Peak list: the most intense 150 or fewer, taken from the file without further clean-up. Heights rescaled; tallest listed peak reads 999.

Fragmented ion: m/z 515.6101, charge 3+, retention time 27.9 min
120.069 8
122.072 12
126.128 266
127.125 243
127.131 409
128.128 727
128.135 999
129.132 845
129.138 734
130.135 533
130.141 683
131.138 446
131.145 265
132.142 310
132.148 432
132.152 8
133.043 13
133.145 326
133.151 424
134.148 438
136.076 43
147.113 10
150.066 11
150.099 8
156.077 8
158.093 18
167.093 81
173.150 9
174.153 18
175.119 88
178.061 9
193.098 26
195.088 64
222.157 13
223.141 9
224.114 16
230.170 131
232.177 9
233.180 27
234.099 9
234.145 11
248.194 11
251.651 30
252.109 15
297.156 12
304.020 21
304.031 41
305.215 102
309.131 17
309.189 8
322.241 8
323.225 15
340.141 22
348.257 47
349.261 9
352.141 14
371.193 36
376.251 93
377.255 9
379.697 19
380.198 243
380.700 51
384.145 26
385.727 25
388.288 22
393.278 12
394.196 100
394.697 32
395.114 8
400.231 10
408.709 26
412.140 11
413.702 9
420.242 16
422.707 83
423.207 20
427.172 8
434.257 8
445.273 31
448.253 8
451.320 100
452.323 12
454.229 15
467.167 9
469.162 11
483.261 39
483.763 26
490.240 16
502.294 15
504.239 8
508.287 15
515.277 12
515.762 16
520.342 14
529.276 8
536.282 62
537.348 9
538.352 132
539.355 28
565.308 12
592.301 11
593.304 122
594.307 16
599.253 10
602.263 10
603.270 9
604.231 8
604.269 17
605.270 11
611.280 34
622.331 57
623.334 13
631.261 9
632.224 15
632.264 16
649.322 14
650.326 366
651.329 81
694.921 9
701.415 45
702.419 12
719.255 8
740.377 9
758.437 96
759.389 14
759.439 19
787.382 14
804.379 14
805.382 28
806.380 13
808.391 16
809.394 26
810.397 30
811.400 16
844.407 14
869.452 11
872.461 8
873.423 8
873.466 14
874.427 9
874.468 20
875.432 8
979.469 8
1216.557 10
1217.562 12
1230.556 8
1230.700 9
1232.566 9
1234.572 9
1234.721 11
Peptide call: [TMTpro]-AC[Carbamidomethyl]GGHGYSK[TMTpro]
ID confidence: very strong, 99%
Mods: a TMTpro tag on the N-terminus, carbamidomethylation on C2 and a TMTpro tag on K9 | Calculated mass: 1543.8062 Da | Error: +1.4 ppm | Cleavages seen: 8 of 8 | Species: Rattus norvegicus | Observed mass: 1543.808 Da | Stretches of unproven order: none
Peaks accounted for: 126.13 reporter; 127.13 reporter; 127.13 reporter; 128.13 reporter; 128.14 reporter; 129.13 reporter; 129.14 reporter; 130.14 reporter; 130.14 reporter; 131.14 reporter; 131.15 reporter; 132.14 reporter; 132.15 reporter; 132.15 reporter; 133.04 Imm-C(cam); 133.15 reporter; 133.15 reporter; 134.15 reporter; 136.08 Imm-Y; 167.09 int. GH-28; 195.09 int. GH; 252.11 int. GGH; 305.22 intact tag; 309.13 int. GGHG; 348.26 a_1; 349.26 a_1 iso1; 376.25 b_1; 377.26 b_1 iso1; 394.20 b_5(2+); 394.70 b_5(2+) iso1; 412.14 int. C[Carbamidomethyl]GGH; 413.70 b_6-18(2+); 422.71 b_6(2+); 423.21 b_6(2+) iso1; 448.25 y_5(2+); 451.32 y_1; 452.32 y_1 iso1; 504.24 b_7(2+); 508.29 a_2; 520.34 y_2-18; 536.28 b_2; 538.35 y_2; 539.36 y_2 iso1; 565.31 a_3; 593.30 b_3; 594.31 b_3 iso1; 622.33 a_4; 623.33 a_4 iso1; 650.33 b_4; 651.33 b_4 iso1; 701.42 y_3; 702.42 y_3 iso1; 758.44 y_4; 759.39 a_5; 759.44 y_4 iso1; 787.38 b_5; 844.41 b_6

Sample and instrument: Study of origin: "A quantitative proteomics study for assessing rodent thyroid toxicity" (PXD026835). Source species: Rattus norvegicus. Male Wistar rats were fed the direct thyroid toxicant propylthiouracil or the indirect toxicant phenytoin at two doses for 2 or 4 weeks, or 4 weeks plus 2 weeks recovery, with vehicle-diet controls, to study thyroid toxicity by multi-omics. Liver and thyroid proteomes were measured in TMTpro 16-plex mixes, each combining treatment groups, controls and a pooled reference. The runs here are the two fractions of one liver TMT mix. Recorded for this sample: strain: Wistar (RjHan:WI), male; material: liver; fraction: 1. Proteins were proteolysed with trypsin. MS instrument: Q Exactive HF | fragmentation: HCD.